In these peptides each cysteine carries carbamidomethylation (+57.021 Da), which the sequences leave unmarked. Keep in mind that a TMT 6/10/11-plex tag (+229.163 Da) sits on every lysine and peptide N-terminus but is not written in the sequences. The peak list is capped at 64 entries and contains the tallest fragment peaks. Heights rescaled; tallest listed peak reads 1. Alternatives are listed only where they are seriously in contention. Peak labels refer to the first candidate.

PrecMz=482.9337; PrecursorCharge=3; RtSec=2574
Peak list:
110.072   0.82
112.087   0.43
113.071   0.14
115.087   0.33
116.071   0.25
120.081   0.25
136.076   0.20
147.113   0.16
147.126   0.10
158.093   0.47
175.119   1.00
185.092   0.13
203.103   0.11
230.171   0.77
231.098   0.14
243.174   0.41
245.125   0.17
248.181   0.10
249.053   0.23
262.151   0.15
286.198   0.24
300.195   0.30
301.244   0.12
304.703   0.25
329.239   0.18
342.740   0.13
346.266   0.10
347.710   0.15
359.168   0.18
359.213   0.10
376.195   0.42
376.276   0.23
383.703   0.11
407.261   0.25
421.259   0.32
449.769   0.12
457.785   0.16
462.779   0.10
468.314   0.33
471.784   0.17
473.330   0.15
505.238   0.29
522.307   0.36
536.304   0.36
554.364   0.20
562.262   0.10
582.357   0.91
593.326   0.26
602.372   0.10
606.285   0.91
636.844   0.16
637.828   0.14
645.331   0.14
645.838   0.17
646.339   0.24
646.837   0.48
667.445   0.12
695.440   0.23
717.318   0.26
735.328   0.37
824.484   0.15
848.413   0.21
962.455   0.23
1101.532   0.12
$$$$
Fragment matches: immonium R-17 = 112.087 | y1-17 = 158.093 | y1 = 175.119 | ET-28 internal = 203.103 | tag ion = 230.171 | ET internal = 231.098 | b2^2 = 243.174 | y2-17 = 245.125 | y2 = 262.151 | b3^2 = 300.195 | a1 = 301.244 | b1 = 329.239 | y3-17 = 359.168 | y3 = 376.195 | b5^2 = 421.259 | b6-18^2 = 462.779 | b2-17 = 468.314 | b6^2 = 471.784 | y4 = 505.238 | b7^2 = 536.304 | b3-17 = 582.357 | b8^2 = 593.326 | y5 = 606.285 | b9^2 = 636.844 | b4-17 = 695.440 | y6-18 = 717.318 | y6 = 735.328 | b5-17 = 824.484 | y7 = 848.413 | y8 = 962.455 | y9-17 = 1101.532
Best match: VRNLETENSR - very high, 99%
Modifications: only the fixed ones; Elemental formula: C56[13C]4H104N19[15N]O21; Monoisotopic mass: 1445.7789 Da; Mass error: +0.2 ppm; Bonds covered: 9 of 9; Species: Drosophila melanogaster

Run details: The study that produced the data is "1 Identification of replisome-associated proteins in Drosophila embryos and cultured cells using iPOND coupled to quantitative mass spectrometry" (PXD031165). Organism of origin: Drosophila melanogaster. Sample conditions: extract: iPOND streptavidin pull-down of EdU-labelled nascent chromatin; multiplexed conditions: EdU pulse and thymidine chase replicates. The enzyme used for digestion was trypsin. Fragment ions were generated by HCD.